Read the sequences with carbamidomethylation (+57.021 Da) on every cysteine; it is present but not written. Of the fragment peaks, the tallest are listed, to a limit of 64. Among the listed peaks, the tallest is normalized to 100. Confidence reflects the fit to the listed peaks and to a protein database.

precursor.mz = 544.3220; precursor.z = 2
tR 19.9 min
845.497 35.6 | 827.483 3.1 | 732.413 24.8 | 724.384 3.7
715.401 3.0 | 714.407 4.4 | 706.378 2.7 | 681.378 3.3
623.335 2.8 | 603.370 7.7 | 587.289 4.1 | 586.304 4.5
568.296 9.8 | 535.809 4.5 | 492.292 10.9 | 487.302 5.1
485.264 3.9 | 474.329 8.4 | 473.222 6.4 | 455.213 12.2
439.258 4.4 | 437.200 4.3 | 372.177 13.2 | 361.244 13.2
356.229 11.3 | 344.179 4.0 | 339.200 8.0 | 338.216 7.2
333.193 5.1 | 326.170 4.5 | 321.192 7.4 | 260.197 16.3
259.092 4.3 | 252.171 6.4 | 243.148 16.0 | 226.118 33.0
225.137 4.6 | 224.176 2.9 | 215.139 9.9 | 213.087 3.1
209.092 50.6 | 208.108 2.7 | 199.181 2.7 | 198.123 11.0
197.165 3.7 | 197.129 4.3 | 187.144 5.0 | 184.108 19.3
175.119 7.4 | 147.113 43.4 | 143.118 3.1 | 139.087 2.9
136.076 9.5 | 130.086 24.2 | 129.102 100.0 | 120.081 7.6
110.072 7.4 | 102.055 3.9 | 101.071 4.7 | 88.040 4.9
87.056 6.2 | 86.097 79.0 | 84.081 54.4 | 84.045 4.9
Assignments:
imm K-NH3	84.081
imm L/I	86.097
imm D	88.040
y1-H2O	129.102
y1-NH3	130.086
y1	147.113
y2	260.197
y3	361.244
y4	474.329
y9-NH3^2+	492.292
precursor-NH3^2+	535.809
Possible sequences:
1. SSKDVPLTIK [probable]
PTMs: none
Calculated mass: 1086.6285 Da
Intensity explained: 45%
Bonds covered: 4 of 9
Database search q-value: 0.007
Protein: Lysosomal acid glucosylceramidase (GBA1, P04062)
Residues: 503-512
Order taken from the database: S1-P6

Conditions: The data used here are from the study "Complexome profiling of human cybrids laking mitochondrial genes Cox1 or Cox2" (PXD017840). Species: Homo sapiens. Experimental condition: run type: fraction series; strain: 143B osteosarcoma-derived cybrid; genotype: lacking mitochondrial MT-CO2 (Cox2); extract: blue-native gel slice, in-gel tryptic digest; fraction: 36. Proteolysis: trypsin. MS/MS on Q Exactive, fragmentation by HCD.